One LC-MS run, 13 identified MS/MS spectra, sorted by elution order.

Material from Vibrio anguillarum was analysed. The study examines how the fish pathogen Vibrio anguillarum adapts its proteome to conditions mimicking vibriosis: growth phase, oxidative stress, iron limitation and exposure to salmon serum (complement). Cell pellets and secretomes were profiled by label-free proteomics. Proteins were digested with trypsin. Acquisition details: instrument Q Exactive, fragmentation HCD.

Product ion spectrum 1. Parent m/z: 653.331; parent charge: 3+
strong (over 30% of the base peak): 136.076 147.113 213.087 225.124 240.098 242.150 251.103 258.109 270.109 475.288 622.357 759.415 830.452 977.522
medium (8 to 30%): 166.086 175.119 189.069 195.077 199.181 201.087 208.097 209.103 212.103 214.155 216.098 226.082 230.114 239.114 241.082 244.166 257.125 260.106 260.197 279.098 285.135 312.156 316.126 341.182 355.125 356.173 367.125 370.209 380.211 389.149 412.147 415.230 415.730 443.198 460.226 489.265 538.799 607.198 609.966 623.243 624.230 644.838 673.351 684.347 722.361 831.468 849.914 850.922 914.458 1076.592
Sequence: IQQENGPDVFAHFSQIK
Estimated confidence: 99%
Mods: none; Formula: C88H132N24O27; Bond coverage: 12 of 16; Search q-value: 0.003; Protein: Cold-shock protein (DYL72_21195, A0A191W917); Taxon: Vibrio anguillarum
Annotation: 147.113 [y1 +K] | 260.197 [y2 +I] | 475.288 [y4 +SQ] | 622.357 [y5 +F] | 759.415 [y6 +H] | 380.211 [y6(2+)] | 830.452 [y7 +A] | 415.730 [y7(2+)] | 977.522 [y8 +F] | 489.265 [y8(2+)] | 1076.592 [y9 +V] | 538.799 [y9(2+)] | 644.838 [y11(2+) +PD] | 673.351 [y12(2+) +G] | 242.150 [b2 +IQ] | 370.209 [b3 +Q] | 225.124 [b2-NH3] | 214.155 [a2] | 209.103 [internal AH] | 213.087 [internal PD] | 216.098 [internal SQ] | 230.114 [internal QE-CO] | 240.098 [internal QE-H2O] | 257.125 [internal QQ] | 258.109 [internal QE] | 270.109 [internal GPD] | 285.135 [internal HF] | 312.156 [internal PDV] | 356.173 [internal FAH]

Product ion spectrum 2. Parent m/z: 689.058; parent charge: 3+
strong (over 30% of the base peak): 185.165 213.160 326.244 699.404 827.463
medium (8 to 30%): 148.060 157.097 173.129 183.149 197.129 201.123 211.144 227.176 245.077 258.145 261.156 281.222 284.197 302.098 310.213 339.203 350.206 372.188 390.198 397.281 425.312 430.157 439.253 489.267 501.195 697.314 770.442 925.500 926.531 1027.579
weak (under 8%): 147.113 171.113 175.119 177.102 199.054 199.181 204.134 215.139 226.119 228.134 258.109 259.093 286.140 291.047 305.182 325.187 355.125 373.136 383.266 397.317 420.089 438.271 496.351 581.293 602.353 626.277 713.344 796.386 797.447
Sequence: VLLVAN(+0.98)GEQITVGAPLVEGGK
Estimated confidence: 90%
Runners-up: VLLVANGEQ(+0.98)ITVGAPLVEGGK - 5%
The site of the modification is ambiguous.
Mods: deamidation on N6; Formula: C92H157N23O30; Bond coverage: 17 of 20; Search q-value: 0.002; Protein: Large ribosomal subunit protein bL21 (rplU, A0A191W197); Taxon: Vibrio anguillarum
Annotation under the best match: 147.113 [y1 +K] | 204.134 [y2 +G] | 261.156 [y3 +G] | 390.198 [y4 +E] | 489.267 [y5 +V] | 602.353 [y6 +L] | 699.404 [y7 +P] | 350.206 [y7(2+)] | 770.442 [y8 +A] | 827.463 [y9 +G] | 926.531 [y10 +V] | 1027.579 [y11 +T] | 213.160 [b2 +VL] | 326.244 [b3 +L] | 425.312 [b4 +V] | 496.351 [b5 +A] | 797.447 [b8 +N(+0.98)GE] | 925.500 [b9 +Q] | 372.188 [y4-H2O] | 185.165 [a2] | 397.317 [a4] | 157.097 [internal VG] | 171.113 [internal VA] | 173.129 [internal TV-CO] | 183.149 [internal PL-CO] | 197.129 [internal IT-H2O] | 199.181 [internal LL-CO] | 201.123 [internal TV] | 211.144 [internal PL] | 215.139 [internal IT] | 226.119 [internal GAP] | 227.176 [internal LL] | 228.134 [internal VGA] | 258.109 [internal EQ] | 258.145 [internal TVG] | 284.197 [internal LVA] | 286.140 [internal VAN(+0.98)] | 302.098 [internal N(+0.98)GE] | 310.213 [internal PLV] | 325.187 [internal VGAP] | 339.203 [internal GAPL] | 373.136 [internal AN(+0.98)GE] | 397.281 [internal LLVA] | 430.157 [internal N(+0.98)GEQ] | 439.253 [internal PLVE]

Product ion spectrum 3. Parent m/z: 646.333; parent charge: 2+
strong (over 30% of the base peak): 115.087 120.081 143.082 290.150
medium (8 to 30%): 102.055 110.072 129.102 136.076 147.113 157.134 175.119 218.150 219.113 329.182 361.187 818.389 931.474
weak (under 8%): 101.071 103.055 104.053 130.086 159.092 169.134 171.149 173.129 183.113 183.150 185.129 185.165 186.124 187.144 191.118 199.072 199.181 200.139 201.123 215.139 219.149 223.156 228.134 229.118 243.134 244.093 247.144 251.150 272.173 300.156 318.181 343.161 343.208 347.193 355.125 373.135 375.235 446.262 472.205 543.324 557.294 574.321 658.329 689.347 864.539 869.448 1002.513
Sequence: (+43.01)-VFAIEDQVEAK
Estimated confidence: 85%
Runners-up: something else - 15%
Mods: carbamylation on the N-terminus; Formula: C57H90N14O20; Bond coverage: 10 of 10; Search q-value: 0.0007
Annotation: 147.113 [y1 +K] | 218.150 [y2 +A] | 347.193 [y3 +E] | 446.262 [y4 +V] | 574.321 [y5 +Q] | 689.347 [y6 +D] | 818.389 [y7 +E] | 931.474 [y8 +I] | 1002.513 [y9 +A] | 143.082 [b1 +(+43.01)-V] | 290.150 [b2 +F] | 361.187 [b3 +A] | 129.102 [y1-H2O] | 130.086 [y1-NH3] | 200.139 [y2-H2O] | 201.123 [y2-NH3] | 329.182 [y3-H2O] | 557.294 [y5-NH3] | 115.087 [a1] | 157.134 [internal AI-CO] | 185.129 [internal AI] | 191.118 [internal FA-CO] | 215.139 [internal IE-CO] | 219.113 [internal FA] | 228.134 [internal QV] | 229.118 [internal VE] | 243.134 [internal IE] | 244.093 [internal DQ] | 300.156 [internal VEA] | 343.161 [internal DQV] | 355.125 [internal EDQ-H2O] | 373.135 [internal EDQ] | 472.205 [internal EDQV] | 101.071 [Imm-Q] | 102.055 [Imm-E] | 120.081 [Imm-F]

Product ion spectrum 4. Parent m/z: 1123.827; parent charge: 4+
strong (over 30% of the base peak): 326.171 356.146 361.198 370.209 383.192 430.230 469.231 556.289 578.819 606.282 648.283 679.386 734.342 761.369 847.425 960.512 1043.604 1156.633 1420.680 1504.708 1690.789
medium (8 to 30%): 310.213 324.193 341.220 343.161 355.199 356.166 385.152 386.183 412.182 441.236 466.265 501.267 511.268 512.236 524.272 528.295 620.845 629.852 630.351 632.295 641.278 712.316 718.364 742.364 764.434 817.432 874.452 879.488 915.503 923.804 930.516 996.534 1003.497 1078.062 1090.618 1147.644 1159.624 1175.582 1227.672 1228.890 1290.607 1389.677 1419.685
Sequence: SITAHHAVLITNVIGTEAYYPEEIPEVGEEAPVLLQNMWR with an M+2 precursor
Estimated confidence: 90%
Mods: none; Formula: C203H313N51O62S; Bond coverage: 17 of 39; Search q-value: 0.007; Protein: Biosynthetic arginine decarboxylase (speA, A0AAW4AKP9); Taxon: Vibrio anguillarum
Annotation: 361.198 [y2 +WR] | 606.282 [y4 +NM] | 734.342 [y5 +Q] | 847.425 [y6 +L] | 960.512 [y7 +L] | 1156.633 [y9 +PV] | 578.819 [y9(2+)] | 1227.672 [y10 +A] | 718.364 [b7] | 817.432 [b8 +V] | 930.516 [b9 +L] | 1043.604 [b10 +I] | 629.852 [b12(2+) +TN] | 679.386 [b13(2+) +V] | 764.434 [b15(2+) +IG] | 879.488 [b17(2+) +TE] | 996.534 [b19(2+) +AY] | 1078.062 [b20(2+) +Y] | 355.199 [b4-H2O] | 620.845 [b12-H2O(2+)] | 310.213 [internal PVL] | 326.171 [internal PEV] | 356.146 [internal PEE] | 383.192 [internal PEVG] | 469.231 [internal PEEI] | 512.236 [internal PEVGE] | 641.278 [internal PEVGEE] | 630.351 [b12(2+) iso1]

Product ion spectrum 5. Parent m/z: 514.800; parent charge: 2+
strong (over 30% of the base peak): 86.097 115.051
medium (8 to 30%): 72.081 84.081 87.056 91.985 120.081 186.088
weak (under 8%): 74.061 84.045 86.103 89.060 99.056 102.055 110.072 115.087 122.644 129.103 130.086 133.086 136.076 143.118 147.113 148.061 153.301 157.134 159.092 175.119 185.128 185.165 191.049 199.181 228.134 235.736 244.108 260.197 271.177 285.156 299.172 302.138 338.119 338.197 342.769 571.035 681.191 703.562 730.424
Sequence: (+43.01)-AAILNGWLK
Estimated confidence: 85%
Runners-up: something else - 15%
Mods: carbamylation on the N-terminus; Formula: C48H77N13O12; Bond coverage: 5 of 8; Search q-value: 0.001; Protein: Delta-aminolevulinic acid dehydratase (hemB, A0A289GFR6); Taxon: Vibrio anguillarum
Annotation: 147.113 [y1 +K] | 260.197 [y2 +L] | 730.424 [y6] | 115.051 [b1 +(+43.01)-A] | 186.088 [b2 +A] | 299.172 [b3 +I] | 129.103 [y1-H2O] | 130.086 [y1-NH3] | 87.056 [a1] | 271.177 [a3] | 157.134 [internal AI-CO] | 185.128 [internal AI] | 228.134 [internal LN] | 244.108 [internal GW] | 285.156 [internal LNG] | 84.081 [Imm-K-NH3] | 86.097 [Imm-L/I] | 159.092 [Imm-W]

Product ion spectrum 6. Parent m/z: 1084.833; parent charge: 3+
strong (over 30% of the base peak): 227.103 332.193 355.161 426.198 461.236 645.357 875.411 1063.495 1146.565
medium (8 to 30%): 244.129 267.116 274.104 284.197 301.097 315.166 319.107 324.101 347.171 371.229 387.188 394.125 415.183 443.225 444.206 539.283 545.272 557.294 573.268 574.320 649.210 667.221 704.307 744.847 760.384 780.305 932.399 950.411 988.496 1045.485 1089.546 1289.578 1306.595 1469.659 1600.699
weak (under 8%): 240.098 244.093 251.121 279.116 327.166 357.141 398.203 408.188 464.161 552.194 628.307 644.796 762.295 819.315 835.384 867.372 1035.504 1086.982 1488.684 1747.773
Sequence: GLLSGEYDDIPEQAFM(+15.99)YC(+57.02)GTIDDAIENAK with an M+1 precursor
Estimated confidence: 90%
Mods: oxidation on M16 and carbamidomethylation on C18; Formula: C140H211N33O52S2; Bond coverage: 18 of 28; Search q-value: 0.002; Protein: ATP synthase subunit beta (atpD, A0A191W7F8); Taxon: Vibrio anguillarum
Annotation: 332.193 [y3 +NAK] | 461.236 [y4 +E] | 574.320 [y5 +I] | 645.357 [y6 +A] | 760.384 [y7 +D] | 875.411 [y8 +D] | 988.496 [y9 +I] | 1089.546 [y10 +T] | 545.272 [y10(2+)] | 1146.565 [y11 +G] | 1306.595 [y12 +C(+57.02)] | 1469.659 [y13 +Y] | 284.197 [b3 +GLL] | 371.229 [b4 +S] | 557.294 [b6 +GE] | 835.384 [b8 +YD] | 950.411 [b9 +D] | 1063.495 [b10 +I] | 1488.684 [b14] | 315.166 [y3-NH3] | 443.225 [y4-H2O] | 444.206 [y4-NH3] | 644.796 [y12-H2O(2+)] | 539.283 [b6-H2O] | 932.399 [b9-H2O] | 1045.485 [b10-H2O] | 1035.504 [a10] | 227.103 [internal PE] | 244.093 [internal EN] | 274.104 [internal SGE] | 301.097 [internal C(+57.02)GT-H2O] | 319.107 [internal C(+57.02)GT] | 324.101 [internal YC(+57.02)] | 347.171 [internal QAF] | 355.161 [internal PEQ] | 387.188 [internal LSGE] | 394.125 [internal YDD] | 415.183 [internal IDDA] | 426.198 [internal PEQA] | 573.268 [internal PEQAF]

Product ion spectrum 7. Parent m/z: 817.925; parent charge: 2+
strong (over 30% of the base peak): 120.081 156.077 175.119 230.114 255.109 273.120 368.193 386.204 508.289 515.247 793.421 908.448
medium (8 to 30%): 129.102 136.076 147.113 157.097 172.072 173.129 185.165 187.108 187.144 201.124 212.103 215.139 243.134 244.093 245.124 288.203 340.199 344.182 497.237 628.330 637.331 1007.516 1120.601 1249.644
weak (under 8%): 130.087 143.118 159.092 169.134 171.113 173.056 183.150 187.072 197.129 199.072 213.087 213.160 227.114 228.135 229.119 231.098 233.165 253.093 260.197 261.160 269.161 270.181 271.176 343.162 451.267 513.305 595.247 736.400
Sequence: (+43.01)-GATIELVDGVEGYIR
Estimated confidence: 90%
Mods: carbamylation on the N-terminus; Formula: C71H115N19O25; Bond coverage: 13 of 14; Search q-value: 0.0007; Protein: 30S ribosomal protein S1 (rpsA, A0A191W300); Taxon: Vibrio anguillarum
Annotation: 175.119 [y1 +R] | 288.203 [y2 +I] | 451.267 [y3 +Y] | 508.289 [y4 +G] | 637.331 [y5 +E] | 736.400 [y6 +V] | 793.421 [y7 +G] | 908.448 [y8 +D] | 1007.516 [y9 +V] | 1120.601 [y10 +L] | 1249.644 [y11 +E] | 172.072 [b2 +(+43.01)-GA] | 273.120 [b3 +T] | 386.204 [b4 +I] | 515.247 [b5 +E] | 628.330 [b6 +L] | 271.176 [y2-NH3] | 255.109 [b3-H2O] | 368.193 [b4-H2O] | 497.237 [b5-H2O] | 245.124 [a3] | 129.102 [internal GV-CO] | 157.097 [internal GV] | 173.056 [internal DG] | 185.165 [internal LV-CO] | 187.072 [internal EG] | 187.144 [internal TI-CO] | 197.129 [internal TI-H2O] | 201.124 [internal VE-CO] | 213.160 [internal LV] | 215.139 [internal TI] | 229.119 [internal VE] | 243.134 [internal IE] | 343.162 [internal GVEG] | 344.182 [internal TIE] | 136.076 [Imm-Y]

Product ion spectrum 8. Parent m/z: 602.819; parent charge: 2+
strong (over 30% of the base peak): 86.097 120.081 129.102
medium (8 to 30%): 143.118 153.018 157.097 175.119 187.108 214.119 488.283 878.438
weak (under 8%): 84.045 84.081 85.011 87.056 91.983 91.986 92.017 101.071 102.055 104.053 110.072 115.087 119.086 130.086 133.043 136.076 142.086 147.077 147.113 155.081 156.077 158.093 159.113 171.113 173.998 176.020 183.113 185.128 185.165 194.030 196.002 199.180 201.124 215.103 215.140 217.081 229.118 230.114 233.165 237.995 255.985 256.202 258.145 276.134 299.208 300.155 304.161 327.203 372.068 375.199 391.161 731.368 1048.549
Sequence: (+43.01)-IGIFQDLAER
Estimated confidence: 90%
Mods: carbamylation on the N-terminus; Formula: C53H85N15O17; Bond coverage: 8 of 9; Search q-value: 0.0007; Protein: RNA chaperone ProQ (proQ, A0AAW4AGL3); Taxon: Vibrio anguillarum
Annotation: 175.119 [y1 +R] | 304.161 [y2 +E] | 375.199 [y3 +A] | 488.283 [y4 +L] | 731.368 [y6 +QD] | 878.438 [y7 +F] | 1048.549 [y9 +GI] | 157.097 [b1 +(+43.01)-I] | 214.119 [b2 +G] | 327.203 [b3 +I] | 158.093 [y1-NH3] | 129.102 [a1] | 299.208 [a3] | 143.118 [internal GI-CO] | 171.113 [internal GI] | 185.128 [internal LA] | 201.124 [internal DL-CO] | 229.118 [internal DL] | 276.134 [internal FQ] | 300.155 [internal DLA] | 391.161 [internal FQD] | 84.045 [Imm-E-H2O] | 86.097 [Imm-L/I] | 101.071 [Imm-Q] | 102.055 [Imm-E] | 120.081 [Imm-F]

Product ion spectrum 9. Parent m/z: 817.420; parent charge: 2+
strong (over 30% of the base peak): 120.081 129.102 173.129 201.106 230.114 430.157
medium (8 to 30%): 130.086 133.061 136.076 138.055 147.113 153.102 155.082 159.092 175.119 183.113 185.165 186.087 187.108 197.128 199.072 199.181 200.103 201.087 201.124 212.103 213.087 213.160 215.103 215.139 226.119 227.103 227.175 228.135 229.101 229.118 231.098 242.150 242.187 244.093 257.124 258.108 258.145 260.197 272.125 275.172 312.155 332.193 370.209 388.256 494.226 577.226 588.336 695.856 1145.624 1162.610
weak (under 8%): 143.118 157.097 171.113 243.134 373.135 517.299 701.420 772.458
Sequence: (+43.01)-TVPMFNEALAELQK
Estimated confidence: 85%
Runners-up: something else - 15%
Mods: carbamylation on the N-terminus; Formula: C72H116N18O23S; Bond coverage: 9 of 13; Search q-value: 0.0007; Protein: Small ribosomal subunit protein uS2 (rpsB, A0A289GDV8); Taxon: Vibrio anguillarum
Annotation: 147.113 [y1 +K] | 275.172 [y2 +Q] | 388.256 [y3 +L] | 517.299 [y4 +E] | 588.336 [y5 +A] | 701.420 [y6 +L] | 772.458 [y7 +A] | 1162.610 [y10 +FNE] | 695.856 [y12(2+) +PM] | 129.102 [y1-H2O] | 130.086 [y1-NH3] | 258.145 [y2-NH3] | 226.119 [b2-H2O] | 120.081 [Imm-F]

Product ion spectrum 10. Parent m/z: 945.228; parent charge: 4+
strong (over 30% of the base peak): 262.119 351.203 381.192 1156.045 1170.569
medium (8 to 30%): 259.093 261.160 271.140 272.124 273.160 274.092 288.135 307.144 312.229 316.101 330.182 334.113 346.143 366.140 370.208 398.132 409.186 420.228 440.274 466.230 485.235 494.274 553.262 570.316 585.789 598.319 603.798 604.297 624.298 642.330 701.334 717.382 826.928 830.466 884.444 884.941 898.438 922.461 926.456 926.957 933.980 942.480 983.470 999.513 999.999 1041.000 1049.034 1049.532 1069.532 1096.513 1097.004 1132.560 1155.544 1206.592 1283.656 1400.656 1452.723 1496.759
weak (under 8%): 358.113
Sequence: VVIEEFLDGEEASFIVMVDGVNVLPMATSQDHKR with an M+3 precursor
Estimated confidence: 90%
Mods: none; Formula: C166H264N42O54S2; Bond coverage: 13 of 33; Protein: Phosphoribosylamine--glycine ligase (purD, A0ABR9Z9J2); Taxon: Vibrio anguillarum
Annotation: 440.274 [y3 +HKR] | 942.480 [y8] | 1170.569 [y10 +PM] | 585.789 [y10(2+)] | 1283.656 [y11 +L] | 642.330 [y11(2+)] | 1496.759 [y13 +NV] | 826.928 [y15(2+) +GV] | 884.444 [y16(2+) +D] | 933.980 [y17(2+) +V] | 1049.034 [y19(2+) +VM] | 312.229 [b3 +VVI] | 570.316 [b5 +EE] | 717.382 [b6 +F] | 830.466 [b7 +L] | 1400.656 [b13-H2O] | 271.140 [internal GVN] | 272.124 [internal VDG] | 346.143 [internal MVD] | 370.208 [internal GVNV] | 884.941 [y16(2+) iso1] | 1049.532 [y19(2+) iso1]

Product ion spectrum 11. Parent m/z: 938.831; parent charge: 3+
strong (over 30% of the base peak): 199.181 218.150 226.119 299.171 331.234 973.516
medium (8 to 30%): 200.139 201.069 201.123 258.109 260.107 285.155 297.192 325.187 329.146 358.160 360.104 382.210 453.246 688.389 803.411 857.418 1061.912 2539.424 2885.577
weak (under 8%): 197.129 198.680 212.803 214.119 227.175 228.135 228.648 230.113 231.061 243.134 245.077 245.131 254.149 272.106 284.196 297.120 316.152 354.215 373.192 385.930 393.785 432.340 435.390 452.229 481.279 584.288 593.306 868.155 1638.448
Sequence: GQLMQEAVPAGVGAM(+15.99)SAIIGLDDELIAK with an M+1 precursor
Estimated confidence: 90%
Mods: oxidation on M15; Formula: C121H205N31O41S2; Bond coverage: 7 of 27; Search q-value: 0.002; Protein: Malonyl CoA-acyl carrier protein transacylase (fabD, A0A1Q1KLJ5); Taxon: Vibrio anguillarum
Annotation: 218.150 [y2 +AK] | 331.234 [y3 +I] | 688.389 [y6 +DEL] | 803.411 [y7 +D] | 973.516 [y9 +GL] | 299.171 [b3 +GQL] | 857.418 [b8] | 200.139 [y2-H2O] | 201.123 [y2-NH3] | 214.119 [internal GVG] | 226.119 [internal PAG] | 228.135 [internal AGV] | 284.196 [internal IIG] | 285.155 [internal AGVG] | 325.187 [internal VPAG] | 329.146 [internal QEA] | 358.160 [internal DEL] | 360.104 [internal DDE] | 373.192 [internal QLM] | 382.210 [internal PAGVG] | 453.246 [internal PAGVGA]

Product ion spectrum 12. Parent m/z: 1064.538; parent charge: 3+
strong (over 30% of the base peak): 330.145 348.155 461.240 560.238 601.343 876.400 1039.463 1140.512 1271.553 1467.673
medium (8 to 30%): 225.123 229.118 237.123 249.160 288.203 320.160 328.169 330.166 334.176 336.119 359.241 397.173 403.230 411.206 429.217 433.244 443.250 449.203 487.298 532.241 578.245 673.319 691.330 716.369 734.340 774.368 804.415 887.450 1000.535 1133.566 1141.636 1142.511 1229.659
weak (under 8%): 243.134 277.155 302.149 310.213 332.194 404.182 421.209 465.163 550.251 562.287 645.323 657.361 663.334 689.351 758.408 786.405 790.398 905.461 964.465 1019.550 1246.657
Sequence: ELDGYLLTLDIP(+15.99)SYLPVMTYC(+57.02)DNQALR with an M+2 precursor
Estimated confidence: 90%
Mods: oxidation on P12 and carbamidomethylation on C21; Formula: C142H221N33O46S2; Bond coverage: 17 of 26
Annotation: 288.203 [y2 +LR] | 359.241 [y3 +A] | 487.298 [y4 +Q] | 601.343 [y5 +N] | 716.369 [y6 +D] | 876.400 [y7 +C(+57.02)] | 1039.463 [y8 +Y] | 1140.512 [y9 +T] | 1271.553 [y10 +M] | 1467.673 [y12 +PV] | 734.340 [y12(2+)] | 243.134 [b2 +EL] | 578.245 [b5 +DGY] | 691.330 [b6 +L] | 804.415 [b7 +L] | 905.461 [b8 +T] | 1133.566 [b10 +LD] | 1246.657 [b11 +I] | 225.123 [b2-H2O] | 397.173 [b4-H2O] | 560.238 [b5-H2O] | 673.319 [b6-H2O] | 786.405 [b7-H2O] | 887.450 [b8-H2O] | 1000.535 [b9-H2O] | 330.166 [a3] | 550.251 [a5] | 663.334 [a6] | 229.118 [internal LD] | 249.160 [internal YL-CO] | 277.155 [internal YL] | 310.213 [internal LPV] | 328.169 [internal PVM] | 334.176 [internal GYL] | 336.119 [internal DGY] | 429.217 [internal PVMT] | 443.250 [internal LTLD] | 449.203 [internal LDGY] | 461.240 [internal SYLP]

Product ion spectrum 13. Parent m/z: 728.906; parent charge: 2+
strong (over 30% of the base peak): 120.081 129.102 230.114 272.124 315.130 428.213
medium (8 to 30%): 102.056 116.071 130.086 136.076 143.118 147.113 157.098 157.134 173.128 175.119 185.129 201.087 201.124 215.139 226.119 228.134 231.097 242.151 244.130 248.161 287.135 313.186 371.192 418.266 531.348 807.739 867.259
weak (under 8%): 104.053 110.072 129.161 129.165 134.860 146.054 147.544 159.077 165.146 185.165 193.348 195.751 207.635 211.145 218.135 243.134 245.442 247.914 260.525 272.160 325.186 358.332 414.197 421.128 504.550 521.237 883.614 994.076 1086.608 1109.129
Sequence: (+43.01)-DIVGALANELGLTK
Estimated confidence: 90%
Mods: carbamylation on the N-terminus; Formula: C63H109N17O22; Bond coverage: 7 of 13; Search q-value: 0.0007; Protein: ATP-dependent RNA helicase DeaD (deaD, A0ABR9Z1L2); Taxon: Vibrio anguillarum
Annotation: 147.113 [y1 +K] | 248.161 [y2 +T] | 418.266 [y4 +GL] | 531.348 [y5 +L] | 1086.608 [y11] | 272.124 [b2 +(+43.01)-DI] | 371.192 [b3 +V] | 428.213 [b4 +G] | 129.102 [y1-H2O] | 130.086 [y1-NH3] | 244.130 [a2] | 228.134 [internal VGA] | 242.151 [internal GAL] | 272.160 [internal GLT] | 313.186 [internal GALA] | 315.130 [internal ANE] | 414.197 [internal NELG] | 102.056 [Imm-E]